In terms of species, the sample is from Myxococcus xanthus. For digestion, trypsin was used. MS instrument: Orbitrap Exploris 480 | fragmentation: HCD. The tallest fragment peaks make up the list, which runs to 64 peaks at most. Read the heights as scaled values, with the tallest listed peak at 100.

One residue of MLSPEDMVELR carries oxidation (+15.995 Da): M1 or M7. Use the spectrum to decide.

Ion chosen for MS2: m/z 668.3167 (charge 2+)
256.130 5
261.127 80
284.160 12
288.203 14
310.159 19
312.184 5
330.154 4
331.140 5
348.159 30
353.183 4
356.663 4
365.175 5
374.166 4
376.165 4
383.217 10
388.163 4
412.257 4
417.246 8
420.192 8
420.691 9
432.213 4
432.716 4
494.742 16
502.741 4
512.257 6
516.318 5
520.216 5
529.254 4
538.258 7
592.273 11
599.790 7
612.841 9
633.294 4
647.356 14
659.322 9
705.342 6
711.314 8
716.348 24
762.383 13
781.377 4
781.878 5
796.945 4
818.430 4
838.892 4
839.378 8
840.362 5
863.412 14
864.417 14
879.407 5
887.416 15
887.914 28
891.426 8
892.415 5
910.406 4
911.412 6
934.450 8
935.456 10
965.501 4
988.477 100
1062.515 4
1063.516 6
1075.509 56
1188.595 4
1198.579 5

The modification is on M1: M[+15.9949]LSPEDMVELR. The site that agrees with b2 at 261.127, y8 at 988.477 and y9 at 1075.509 is M1 and not M7.

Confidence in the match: very high
Matched peaks: y8 (988.477) | b2 (261.127) | y9 (1075.509) | b3 (348.159) | y8²⁺ (494.742) | y2 (288.203) | y5 (647.356) | y6 (762.383) | b3-CH4SO (284.160) | y7 (891.426) | y3 (417.246) | y9²⁺ (538.258) | y4 (516.318) | y10 (1188.595) | y9-H2O²⁺ (529.254)